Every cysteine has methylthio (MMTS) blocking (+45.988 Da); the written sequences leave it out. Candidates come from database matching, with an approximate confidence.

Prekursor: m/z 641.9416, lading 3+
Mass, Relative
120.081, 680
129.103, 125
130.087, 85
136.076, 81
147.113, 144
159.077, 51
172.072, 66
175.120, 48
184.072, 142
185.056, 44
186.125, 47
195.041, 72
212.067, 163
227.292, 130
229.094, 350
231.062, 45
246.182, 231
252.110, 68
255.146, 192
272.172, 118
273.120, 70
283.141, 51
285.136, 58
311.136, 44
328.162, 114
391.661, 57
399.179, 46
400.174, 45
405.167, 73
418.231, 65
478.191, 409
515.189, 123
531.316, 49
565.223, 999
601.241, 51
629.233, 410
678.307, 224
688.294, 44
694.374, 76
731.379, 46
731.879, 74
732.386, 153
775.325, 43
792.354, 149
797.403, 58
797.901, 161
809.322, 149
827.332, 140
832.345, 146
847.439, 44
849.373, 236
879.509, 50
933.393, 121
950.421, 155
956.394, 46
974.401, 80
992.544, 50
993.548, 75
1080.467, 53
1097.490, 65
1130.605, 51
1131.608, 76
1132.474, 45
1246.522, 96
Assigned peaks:
y1: 175.120
y2: 272.172
y4: 478.191
y5: 565.223
y6: 678.307
y7: 792.354
y8: 849.373
y9: 950.421
y10: 1097.490
b2: 231.062
b4: 515.189
b5: 629.233
b7: 827.332
b8: 974.401
b10: 1132.474
b11: 1246.522
y2-NH3: 255.146
y7-NH3: 775.325
y8-NH3: 832.345
y9-NH3: 933.393
y10-NH3: 1080.467
b7-H2O: 809.322
b7-H2O++: 405.167
b8-H2O: 956.394
a5: 601.241
TG internal: 159.077
GN internal: 172.072
HN internal: 252.110
TGN internal: 273.120
FH internal: 285.136
FHN internal: 399.179
immonium F: 120.081
ID: DDFHNPTFTGNLSGCPR
Estimated probability: 0.99
PTMs: only the fixed ones | Theoretical neutral mass: 1922.8040 Da | Explained intensity: 64% | Backbone bonds with an ion: 12 of 16 | Measured neutral mass: 1922.803 Da

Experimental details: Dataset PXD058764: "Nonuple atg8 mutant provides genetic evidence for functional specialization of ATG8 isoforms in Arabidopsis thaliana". The sample material stems from Arabidopsis thaliana. Sample details: strain: Col-0; material: seedlings, 7-day-old; extract: streptavidin pull-down of biotinylated proteins, on-bead trypsin digest. Proteins were digested with trypsin. The spectra come from Orbitrap Exploris 480, and fragmentation was by HCD.